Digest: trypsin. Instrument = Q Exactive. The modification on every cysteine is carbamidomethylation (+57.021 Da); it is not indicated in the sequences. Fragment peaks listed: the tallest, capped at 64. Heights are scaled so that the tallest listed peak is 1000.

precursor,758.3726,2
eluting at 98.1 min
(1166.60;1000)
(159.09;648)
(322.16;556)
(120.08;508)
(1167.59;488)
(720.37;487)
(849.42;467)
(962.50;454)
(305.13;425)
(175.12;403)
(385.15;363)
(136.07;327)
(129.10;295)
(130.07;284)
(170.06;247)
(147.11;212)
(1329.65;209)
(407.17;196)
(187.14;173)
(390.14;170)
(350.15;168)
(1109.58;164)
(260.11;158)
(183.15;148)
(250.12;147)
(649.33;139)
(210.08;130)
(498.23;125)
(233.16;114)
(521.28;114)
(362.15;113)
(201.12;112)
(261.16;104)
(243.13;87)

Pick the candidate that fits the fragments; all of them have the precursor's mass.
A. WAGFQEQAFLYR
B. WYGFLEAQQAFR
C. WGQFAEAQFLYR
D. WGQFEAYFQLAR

Answer: B
The b and y ions that match come to 2 for A, 11 for B, 2 for C and 2 for D.

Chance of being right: 99%
Ions assigned:
120.08  imm. F
136.07  imm. Y
159.09  imm. W
175.12  y1
233.16  internal FL-CO
243.13  internal LE
261.16  internal FL
322.16  a2
350.15  b2
407.17  b3
521.28  y4
649.33  y5
720.37  y6
849.42  y7
962.50  y8
1109.58  y9
1166.60  y10
1329.65  y11